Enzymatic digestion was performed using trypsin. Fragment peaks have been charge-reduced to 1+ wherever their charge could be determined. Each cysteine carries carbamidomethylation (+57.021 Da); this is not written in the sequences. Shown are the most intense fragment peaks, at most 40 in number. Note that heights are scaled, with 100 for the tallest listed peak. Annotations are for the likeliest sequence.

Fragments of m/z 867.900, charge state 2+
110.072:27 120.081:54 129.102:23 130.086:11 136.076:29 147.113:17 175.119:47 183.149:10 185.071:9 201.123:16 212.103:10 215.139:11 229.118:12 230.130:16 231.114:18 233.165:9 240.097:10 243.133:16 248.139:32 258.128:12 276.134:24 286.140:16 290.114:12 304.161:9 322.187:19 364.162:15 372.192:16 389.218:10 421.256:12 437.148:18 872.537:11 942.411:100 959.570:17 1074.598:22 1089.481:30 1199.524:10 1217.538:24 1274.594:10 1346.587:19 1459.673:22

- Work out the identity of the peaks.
  y1 +R (175.12), y2 +F (322.19), y7 (942.41), y8 +F (1089.48), y9 +Q (1217.54), y10 +E (1346.59), y11 +L (1459.67), b2 +QF (276.13), b3 +L (389.22), y9-H2O (1199.52), b3-NH3 (372.19), a2 (248.14), internal LE-CO (215.14), internal LE (243.13), immonium F (120.08)

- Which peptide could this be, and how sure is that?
  QFLEQFPCSFEFR
Chance of being right: 0.99
Lower-ranked matches: none

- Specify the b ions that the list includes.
  b2 and b3.

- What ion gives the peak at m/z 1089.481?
  m/z 1089.481 corresponds to y8, i.e. the last 8 residues (FPCSFEFR), charge 1+.